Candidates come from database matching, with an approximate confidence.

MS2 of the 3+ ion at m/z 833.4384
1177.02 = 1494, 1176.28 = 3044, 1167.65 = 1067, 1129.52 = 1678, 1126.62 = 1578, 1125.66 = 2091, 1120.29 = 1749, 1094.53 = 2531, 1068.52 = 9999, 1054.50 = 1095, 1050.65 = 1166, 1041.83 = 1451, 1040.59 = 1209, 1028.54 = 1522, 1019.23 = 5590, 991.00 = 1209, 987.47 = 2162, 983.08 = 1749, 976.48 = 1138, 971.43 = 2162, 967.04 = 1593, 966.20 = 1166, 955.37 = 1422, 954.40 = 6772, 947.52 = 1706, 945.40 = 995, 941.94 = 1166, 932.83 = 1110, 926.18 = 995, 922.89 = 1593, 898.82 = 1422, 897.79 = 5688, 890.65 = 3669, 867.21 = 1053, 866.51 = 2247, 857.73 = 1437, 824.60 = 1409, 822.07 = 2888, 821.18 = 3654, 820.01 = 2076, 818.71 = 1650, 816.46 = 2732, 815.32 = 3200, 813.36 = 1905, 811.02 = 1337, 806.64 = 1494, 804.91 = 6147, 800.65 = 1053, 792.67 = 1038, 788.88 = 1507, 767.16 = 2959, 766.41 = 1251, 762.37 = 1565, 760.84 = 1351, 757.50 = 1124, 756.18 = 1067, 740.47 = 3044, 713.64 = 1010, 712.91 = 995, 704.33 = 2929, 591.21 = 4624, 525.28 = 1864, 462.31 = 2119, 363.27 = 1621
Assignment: IQLAVELAQQGEQAEWIEVDTK, very likely, 90%
Modifications: none | Formula: C110H176N28O38 | Calculated monoisotopic mass: 2497.2700 Da | Precursor error: +9.3 ppm | Explained intensity: 49% | Backbone bonds with an ion: 11 of 21 | Residues whose order the peaks leave open: I1-V5, A8-Q10, G11-A14, D20-T21
Identified fragments: 363.27 [y3], 462.31 [y4], 591.21 [y5], 704.33 [y6], 890.65 [y7], 866.51 [y15²⁺], 922.89 [y16²⁺], 987.47 [y17²⁺], 525.28 [b5], 1094.53 [b10], 740.47 [b14²⁺], 804.91 [b15²⁺], 897.79 [b16²⁺], 954.40 [b17²⁺], 1068.52 [b19²⁺], 1176.28 [b21²⁺], 767.16 [y13²⁺ or b7], 1019.23 [b18²⁺ or y8]

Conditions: Species listed for the study: Bathymodiolus thermophilus and Bathymodiolus azoricus. Sample details: material: gill tissue. Proteolysis was carried out with trypsin. Low-resolution MS/MS; allow 0.5 m/z on fragment masses.